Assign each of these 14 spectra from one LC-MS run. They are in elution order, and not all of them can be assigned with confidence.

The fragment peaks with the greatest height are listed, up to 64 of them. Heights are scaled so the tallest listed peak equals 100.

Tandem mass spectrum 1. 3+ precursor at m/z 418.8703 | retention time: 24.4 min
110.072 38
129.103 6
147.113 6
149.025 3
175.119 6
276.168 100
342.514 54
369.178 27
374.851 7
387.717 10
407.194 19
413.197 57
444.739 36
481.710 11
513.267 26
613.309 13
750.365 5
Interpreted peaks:
175.12  y1 +R
276.17  y2 +T
387.72  y7++
444.74  y8++ +N
513.27  y9++ +H
342.51  y9+++
481.71  b9-NH3++
413.20  p-NH3+++
110.07  imm H
Proposed peptide: DNHNAGVRDTR
Estimated probability: 0.99
Intensity explained: 80%; Bond coverage: 5 of 10; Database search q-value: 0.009; Protein: Histidine-specific outer membrane porin D (opdC, Q88PP9); Observed mass: 1253.589 Da

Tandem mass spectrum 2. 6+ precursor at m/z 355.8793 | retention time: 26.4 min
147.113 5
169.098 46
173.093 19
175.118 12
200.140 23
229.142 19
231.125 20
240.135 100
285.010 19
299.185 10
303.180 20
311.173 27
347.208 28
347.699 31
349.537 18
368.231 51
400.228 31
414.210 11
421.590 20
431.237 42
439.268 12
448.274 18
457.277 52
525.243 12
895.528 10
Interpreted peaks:
147.11  y1 +K
457.28  y5
229.14  y5++
895.53  y10
448.27  y10++
299.19  y10+++
421.59  y14+++
173.09  b2 +TA
200.14  y2-H2O
240.14  internal-PAA
311.17  internal-PAAA
368.23  internal-KPAA
439.27  internal-PAAAK
Proposed peptide: TAAEKPAAKPAAKPAAAKPAAAK
Estimated probability: 0.60
Observed mass: 2129.232 Da

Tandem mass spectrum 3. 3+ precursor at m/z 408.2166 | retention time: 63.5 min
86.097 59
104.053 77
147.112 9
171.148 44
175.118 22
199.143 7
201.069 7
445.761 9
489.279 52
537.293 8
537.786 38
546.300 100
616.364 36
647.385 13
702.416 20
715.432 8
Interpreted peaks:
175.12  y1 +R
647.39  y5
445.76  y7++ +SR
489.28  y8++ +S
546.30  y9++ +N
537.29  y9-H2O++
537.79  y9-NH3++
86.10  imm L/I
104.05  imm M
Proposed peptide: MNSSRPYLVR
Estimated probability: 0.99
Intensity explained: 74%; Bond coverage: 5 of 9; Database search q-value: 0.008; Protein: ClpXP protease specificity-enhancing factor (sspB, Q88N91); Observed mass: 1221.628 Da

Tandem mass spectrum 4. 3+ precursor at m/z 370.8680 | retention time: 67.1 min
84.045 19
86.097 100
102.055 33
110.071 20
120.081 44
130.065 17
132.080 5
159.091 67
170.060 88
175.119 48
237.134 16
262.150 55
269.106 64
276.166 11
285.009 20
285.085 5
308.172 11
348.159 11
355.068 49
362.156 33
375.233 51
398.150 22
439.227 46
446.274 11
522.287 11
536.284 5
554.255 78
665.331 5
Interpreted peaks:
175.12  y1 +R
262.15  y2 +S
375.23  y3 +I
446.27  y4 +A
237.13  b2 +VH
308.17  b3 +A
536.28  b5 +LD
665.33  b6 +E
84.05  imm E-H2O
86.10  imm L/I
102.06  imm E
110.07  imm H
Proposed peptide: VHALDEAISR
Estimated probability: 0.99
Intensity explained: 40%; Bond coverage: 7 of 9; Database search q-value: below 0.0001; Protein: Response regulator (PP_2942, Q88IQ7); Observed mass: 1109.582 Da

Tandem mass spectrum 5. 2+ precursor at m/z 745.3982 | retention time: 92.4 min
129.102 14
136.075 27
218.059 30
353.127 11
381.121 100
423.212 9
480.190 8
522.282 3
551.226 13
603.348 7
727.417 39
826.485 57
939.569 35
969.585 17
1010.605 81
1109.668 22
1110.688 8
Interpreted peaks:
727.42  y7
826.49  y8 +V
939.57  y9 +I
1010.61  y10 +A
1109.67  y11 +V
218.06  b2 +C(+57.02)G
381.12  b3 +Y
480.19  b4 +V
551.23  b5 +A
129.10  y1-H2O
353.13  a3
136.08  imm Y
Proposed peptide: C(+57.02)GYVAIVGRPNVGK
Estimated probability: 0.90
Intensity explained: 91%; Bond coverage: 6 of 13; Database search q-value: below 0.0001; Protein: GTPase Era (era, Q88MY4); Observed mass: 1488.782 Da

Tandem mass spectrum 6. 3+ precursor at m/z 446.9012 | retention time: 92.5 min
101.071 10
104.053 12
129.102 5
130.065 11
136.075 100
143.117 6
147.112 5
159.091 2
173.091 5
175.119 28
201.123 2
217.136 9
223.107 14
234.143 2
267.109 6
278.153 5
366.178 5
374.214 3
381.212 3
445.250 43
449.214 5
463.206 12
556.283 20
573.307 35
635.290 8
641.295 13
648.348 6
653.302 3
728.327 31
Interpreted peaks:
175.12  y1 +R
374.21  y3 +QA
445.25  y4 +A
573.31  y5 +Q
267.11  b2 +EH
366.18  b3 +V
653.30  b5 +TW
556.28  y5-NH3
449.21  b4-H2O
635.29  b5-H2O
101.07  imm Q
159.09  imm W
Proposed peptide: EHVTWLQAQAR
Estimated probability: 0.99
Intensity explained: 41%; Bond coverage: 7 of 10; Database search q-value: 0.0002; Protein: AraC-family transcriptional regulator (gbdR, Q88R36); Observed mass: 1337.682 Da

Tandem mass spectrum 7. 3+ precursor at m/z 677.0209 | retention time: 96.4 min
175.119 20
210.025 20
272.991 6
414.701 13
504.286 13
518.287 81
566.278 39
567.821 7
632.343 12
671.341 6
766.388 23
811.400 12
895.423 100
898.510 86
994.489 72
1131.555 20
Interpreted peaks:
175.12  y1 +R
766.39  y6
895.42  y7 +E
994.49  y8 +V
1131.56  y9 +H
566.28  y9++
898.51  b9
518.29  b10++ +H
567.82  b11++ +V
632.34  b12++ +E
671.34  p-NH3+++
Proposed peptide: ARGITINTAHVEYNSNIR
Estimated probability: 0.90
Intensity explained: 88%; Bond coverage: 5 of 17; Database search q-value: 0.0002; Protein: Elongation factor Tu-B (tufB, Q88QN7); Observed mass: 2028.041 Da

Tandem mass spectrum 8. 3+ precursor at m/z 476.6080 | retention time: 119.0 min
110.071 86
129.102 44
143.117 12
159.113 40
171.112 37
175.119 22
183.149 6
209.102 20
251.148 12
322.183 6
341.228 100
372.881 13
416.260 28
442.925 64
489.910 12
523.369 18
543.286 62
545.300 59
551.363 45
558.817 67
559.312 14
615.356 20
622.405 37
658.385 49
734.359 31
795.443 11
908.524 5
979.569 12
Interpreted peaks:
175.12  y1 +R
416.26  y4 +LGA
545.30  y5 +E
658.39  y6 +L
795.44  y7 +H
908.52  y8 +L
979.57  y9 +A
558.82  y10++ +H
372.88  y10+++
615.36  y11++ +L
442.93  y12+++ +P
171.11  a2
209.10  internal-HA
251.15  internal-LH
322.18  internal-LHA
110.07  imm H
Proposed peptide: TPLHALHLELGAR
Estimated probability: 0.85
Competing matches: TPLHALHIELGAR, probability 0.10
Mass alone cannot separate the I and L versions.
Intensity explained: 55%; Bond coverage: 10 of 12; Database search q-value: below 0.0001; Protein: aminomethyltransferase (gcvT-I, Q88P67); Observed mass: 1426.802 Da

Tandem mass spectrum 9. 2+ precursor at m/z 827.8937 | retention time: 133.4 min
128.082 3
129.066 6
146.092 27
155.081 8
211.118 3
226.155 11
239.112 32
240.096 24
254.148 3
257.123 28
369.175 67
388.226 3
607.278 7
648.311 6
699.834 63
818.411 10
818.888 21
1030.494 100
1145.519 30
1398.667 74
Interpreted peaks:
388.23  y4
648.31  y6 +ME
818.41  y8 +AV
1030.49  y10 +PD
1145.52  y11 +D
1398.67  y14 +PGV
699.83  y14++
257.12  b2 +QQ
239.11  b2-H2O
240.10  b2-NH3
607.28  b6-H2O
818.89  p-H2O++
155.08  internal-PG
254.15  internal-PGV
369.18  internal-PGVD
Proposed peptide: QQPGVDPDAVMEGVGR
Estimated probability: 0.90
Intensity explained: 90%; Bond coverage: 6 of 15; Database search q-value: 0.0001; Protein: Tol-Pal system protein TolQ (tolQ, Q88NI8); Observed mass: 1653.773 Da

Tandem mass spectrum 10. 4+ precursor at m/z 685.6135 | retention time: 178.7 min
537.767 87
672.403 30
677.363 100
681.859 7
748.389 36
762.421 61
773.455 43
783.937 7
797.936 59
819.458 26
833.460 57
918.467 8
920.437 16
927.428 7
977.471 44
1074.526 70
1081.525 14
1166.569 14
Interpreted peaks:
677.36  y6
920.44  y8 +GW
977.47  y9 +G
1074.53  y10 +P
537.77  y10++
762.42  b14++
797.94  b15++ +A
833.46  b16++ +A
Proposed peptide: DRLIRPGMSVIDLGAAPGGWSQVTSR
Estimated probability: 0.30
Competing matches: DRIIRPGMSVIDLGAAPGGWSQVTSR, probability 0.30
Mass alone cannot separate the I and L versions.
Observed mass: 2738.425 Da

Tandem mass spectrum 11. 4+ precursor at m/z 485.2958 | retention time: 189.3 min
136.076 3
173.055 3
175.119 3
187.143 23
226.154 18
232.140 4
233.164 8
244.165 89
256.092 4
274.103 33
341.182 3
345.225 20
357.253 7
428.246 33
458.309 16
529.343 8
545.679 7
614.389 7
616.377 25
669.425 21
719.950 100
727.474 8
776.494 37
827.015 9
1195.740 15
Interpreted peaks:
244.17  y2 +PK
357.25  y3 +L
614.39  y5 +EK
727.47  y6 +L
669.43  y11++
719.95  y12++ +T
776.49  y13++ +L
827.02  y14++ +T
226.15  y2-H2O
173.06  internal-GD
256.09  internal-GDT-H2O
274.10  internal-GDT
Proposed peptide: IGDTLTVRLEILEKLPK
Estimated probability: 0.99
Intensity explained: 66%; Bond coverage: 8 of 16; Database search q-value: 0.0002; Protein: MaoC-like domain-containing protein (PP_4552, Q88EB4); Observed mass: 1937.154 Da
Likely also present: YTLAGTEVSALLGR [z=3] - y1 175.12, y2 232.14, y3 345.23, y4 458.31, y5 529.34, y6 616.38

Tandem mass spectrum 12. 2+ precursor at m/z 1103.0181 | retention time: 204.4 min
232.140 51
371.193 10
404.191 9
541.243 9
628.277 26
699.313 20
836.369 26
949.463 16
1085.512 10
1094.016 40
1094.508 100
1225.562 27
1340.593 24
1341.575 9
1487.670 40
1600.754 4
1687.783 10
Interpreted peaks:
232.14  y2 +GR
404.19  y4 +GD
541.24  y5 +H
628.28  y6 +S
699.31  y7 +A
836.37  y8 +H
949.46  y9 +L
1225.56  y11 +FE
1340.59  y12 +D
1487.67  y13 +F
1600.75  y14 +L
1687.78  y15 +S
371.19  b3 +QLE
1094.02  p-H2O++
1094.51  p-NH3++
Proposed peptide: QLEFSLFDFELHASHGDGR
Estimated probability: 0.99
Intensity explained: 96%; Bond coverage: 13 of 18; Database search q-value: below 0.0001; Protein: oligopeptidase A (prlC, Q88RN3); Observed mass: 2204.022 Da

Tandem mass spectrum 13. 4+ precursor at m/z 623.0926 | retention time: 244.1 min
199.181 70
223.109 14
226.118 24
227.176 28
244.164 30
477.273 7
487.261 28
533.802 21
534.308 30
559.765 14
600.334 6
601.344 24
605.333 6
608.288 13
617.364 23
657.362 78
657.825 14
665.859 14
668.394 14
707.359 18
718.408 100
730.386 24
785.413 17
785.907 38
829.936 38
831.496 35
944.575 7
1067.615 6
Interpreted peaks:
617.36  y6
944.58  y9 +LLT
601.34  y12++ +GAE
665.86  y13++ +E
730.39  y14++ +E
487.26  y14+++
829.94  y16++ +AQ
227.18  b2 +IL
477.27  b4 +SY
718.41  b6 +LQ
831.50  b7 +I
600.33  y6-NH3
657.36  y13-NH3++
785.41  y15-H2O++
785.91  y15-NH3++
199.18  a2
Proposed peptide: ILSYLQIAQEEGAELLTGGKVEK
Estimated probability: 0.90
Intensity explained: 72%; Bond coverage: 9 of 22; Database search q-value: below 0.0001; Protein: Aldehyde dehydrogenase (aldB-I, Q88QE9); Observed mass: 2488.341 Da

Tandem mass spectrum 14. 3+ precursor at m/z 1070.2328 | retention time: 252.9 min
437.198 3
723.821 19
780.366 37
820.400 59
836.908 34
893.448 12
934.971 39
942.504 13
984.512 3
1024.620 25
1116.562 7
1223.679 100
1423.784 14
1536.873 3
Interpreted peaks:
942.50  y9
1223.68  y12 +PLA
1423.78  y14 +TV
1536.87  y15 +I
437.20  b4
723.82  b13++
780.37  b14++ +L
836.91  b15++ +I
893.45  b16++ +I
934.97  b17-H2O++
984.51  b18-H2O++
Proposed peptide: MAPHPLFDVEGHDLIITVPLAPWEAALGAK
Estimated probability: 0.60
Observed mass: 3207.677 Da

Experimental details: The sample was sourced from Pseudomonas putida KT2440. Sample conditions: strain: PaW85 (KT2440 isogenic); material: whole cells; genotype: rluA deletion; medium: M9 glucose + casamino acids; time: mid-log phase. The peptides result from digestion with trypsin. MS instrument: LTQ Orbitrap XL.